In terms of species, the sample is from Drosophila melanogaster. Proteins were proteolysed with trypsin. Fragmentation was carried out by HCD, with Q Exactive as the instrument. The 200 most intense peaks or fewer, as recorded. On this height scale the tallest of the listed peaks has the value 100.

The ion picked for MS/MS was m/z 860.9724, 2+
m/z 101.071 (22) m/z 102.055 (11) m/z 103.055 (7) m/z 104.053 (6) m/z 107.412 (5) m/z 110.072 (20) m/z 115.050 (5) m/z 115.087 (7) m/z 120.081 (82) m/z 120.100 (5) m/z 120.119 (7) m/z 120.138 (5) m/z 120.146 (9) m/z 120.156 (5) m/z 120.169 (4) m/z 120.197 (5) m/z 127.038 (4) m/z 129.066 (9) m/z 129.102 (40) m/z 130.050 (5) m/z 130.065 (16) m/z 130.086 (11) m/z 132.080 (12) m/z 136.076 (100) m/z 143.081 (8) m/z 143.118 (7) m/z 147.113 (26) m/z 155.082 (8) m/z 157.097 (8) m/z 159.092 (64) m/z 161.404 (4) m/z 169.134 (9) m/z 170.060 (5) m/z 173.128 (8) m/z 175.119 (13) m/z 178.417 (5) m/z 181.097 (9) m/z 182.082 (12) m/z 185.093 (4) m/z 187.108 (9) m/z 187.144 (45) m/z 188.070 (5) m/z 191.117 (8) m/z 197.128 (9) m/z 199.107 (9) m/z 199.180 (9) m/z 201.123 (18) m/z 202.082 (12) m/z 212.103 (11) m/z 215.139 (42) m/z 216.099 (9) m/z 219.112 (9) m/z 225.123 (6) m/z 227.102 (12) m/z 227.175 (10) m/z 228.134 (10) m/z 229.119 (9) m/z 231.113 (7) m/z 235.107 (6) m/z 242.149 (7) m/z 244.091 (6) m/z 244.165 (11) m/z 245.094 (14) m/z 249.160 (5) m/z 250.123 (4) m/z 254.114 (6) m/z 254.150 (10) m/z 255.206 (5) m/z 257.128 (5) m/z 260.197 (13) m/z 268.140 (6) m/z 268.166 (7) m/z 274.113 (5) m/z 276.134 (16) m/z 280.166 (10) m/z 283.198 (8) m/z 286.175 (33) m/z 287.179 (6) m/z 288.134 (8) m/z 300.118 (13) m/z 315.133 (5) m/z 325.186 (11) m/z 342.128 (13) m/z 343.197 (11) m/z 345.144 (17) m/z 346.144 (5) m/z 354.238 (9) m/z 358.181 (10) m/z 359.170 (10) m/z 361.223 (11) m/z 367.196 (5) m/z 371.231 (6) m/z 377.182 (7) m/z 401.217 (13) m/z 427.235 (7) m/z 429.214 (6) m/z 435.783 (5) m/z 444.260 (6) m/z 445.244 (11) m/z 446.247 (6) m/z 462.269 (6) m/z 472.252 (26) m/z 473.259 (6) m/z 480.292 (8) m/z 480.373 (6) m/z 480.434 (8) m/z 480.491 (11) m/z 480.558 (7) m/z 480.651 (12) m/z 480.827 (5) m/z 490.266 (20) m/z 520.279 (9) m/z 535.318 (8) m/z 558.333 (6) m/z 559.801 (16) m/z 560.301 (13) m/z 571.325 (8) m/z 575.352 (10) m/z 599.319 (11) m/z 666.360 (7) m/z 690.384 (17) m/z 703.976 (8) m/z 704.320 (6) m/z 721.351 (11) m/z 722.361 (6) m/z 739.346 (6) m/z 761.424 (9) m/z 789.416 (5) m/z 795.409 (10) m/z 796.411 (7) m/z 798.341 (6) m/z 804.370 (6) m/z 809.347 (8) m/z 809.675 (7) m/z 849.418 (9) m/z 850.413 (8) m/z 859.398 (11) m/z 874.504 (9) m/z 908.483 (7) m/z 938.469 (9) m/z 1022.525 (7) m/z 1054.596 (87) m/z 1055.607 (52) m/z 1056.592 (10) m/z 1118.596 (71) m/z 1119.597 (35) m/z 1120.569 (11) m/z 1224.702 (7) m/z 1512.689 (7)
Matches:
  TLAFGIPM[Oxidation]LAGIMELK: 95%
Mods: oxidation on M8
Molecular formula: C79H133N17O21S2
Precursor error: -0.1 ppm
Matched intensity: 41%
Cleavages seen: 10 of 15
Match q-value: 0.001
From protein: ATP-dependent RNA helicase (cg9143, Q6NQY9)
Residues: 267-282
Fragment ions: y1 at 147.113 | y2 at 260.197 | y4 at 520.279 | y6 at 690.384 | y7 at 761.424 | y8 at 874.504 | y10 at 1118.596 | y10²⁺ at 559.801 | b2 at 215.139 | b3 at 286.175 | b5 at 490.266 | y1-H2O at 129.102 | y1-NH3 at 130.086 | y3-H2O at 371.231 | y10-CH4SO at 1054.596 | y12-CH4SO at 1224.702 | b2-H2O at 197.128 | b3-H2O at 268.166 | b5-H2O at 472.252 | a2 at 187.144 | a5 at 462.269 | internal LAG at 242.149 | internal AFG at 276.134 | internal IPM[Oxidation] at 358.181 | internal PM[Oxidation]LA at 429.214 | internal PM[Oxidation]LAGI at 599.319 | E immonium at 102.055 | M immonium at 104.053 | F immonium at 120.081 | b3 M+1 at 287.179 | b5-H2O M+1 at 473.259 | y10²⁺ M+1 at 560.301 | y10-CH4SO M+1 at 1055.607 | y10 M+1 at 1119.597